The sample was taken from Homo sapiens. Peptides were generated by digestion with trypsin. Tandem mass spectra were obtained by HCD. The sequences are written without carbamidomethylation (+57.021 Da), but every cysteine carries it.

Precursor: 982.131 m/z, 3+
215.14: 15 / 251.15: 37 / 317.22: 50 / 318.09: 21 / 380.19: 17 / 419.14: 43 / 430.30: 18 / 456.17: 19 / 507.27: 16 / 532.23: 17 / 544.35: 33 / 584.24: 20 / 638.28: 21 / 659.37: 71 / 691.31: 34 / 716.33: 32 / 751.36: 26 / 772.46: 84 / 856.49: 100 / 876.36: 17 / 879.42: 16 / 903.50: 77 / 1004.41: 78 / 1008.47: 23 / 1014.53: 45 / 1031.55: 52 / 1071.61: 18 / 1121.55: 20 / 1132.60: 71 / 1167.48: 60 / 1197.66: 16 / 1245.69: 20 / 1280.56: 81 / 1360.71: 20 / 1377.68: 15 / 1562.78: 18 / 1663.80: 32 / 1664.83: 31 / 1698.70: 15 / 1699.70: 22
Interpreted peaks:
317.22 → y3
430.30 → y4
544.35 → y5
659.37 → y6
772.46 → y7
903.50 → y8
1031.55 → y9
1132.60 → y10
1245.69 → y11
1360.71 → y12
1562.78 → y14
716.33 → b6
876.36 → b7
1004.41 → b8
1167.48 → b9
1280.56 → b10
1698.70 → b14
1014.53 → y9-NH3
507.27 → y9-H2O 2+
215.14 → IT internal
318.09 → SDD internal
419.14 → TSDD internal
456.17 → PQDD internal
1699.70 → b14 iso1
Sequences that fit:
1) FPQDDLCQYITSDDLTQMLDNLGLK picked at isotope +1 (90%)
Mods: only the fixed ones
Formula: C127H199N31O45S2
Share of listed intensity explained: 69%
Bond coverage: 16 of 24
Species: Homo sapiens
Neutral mass: 2943.371 Da (M+1 peak)
Stretches of unproven order: F1-L6, S12-D13, G23-K25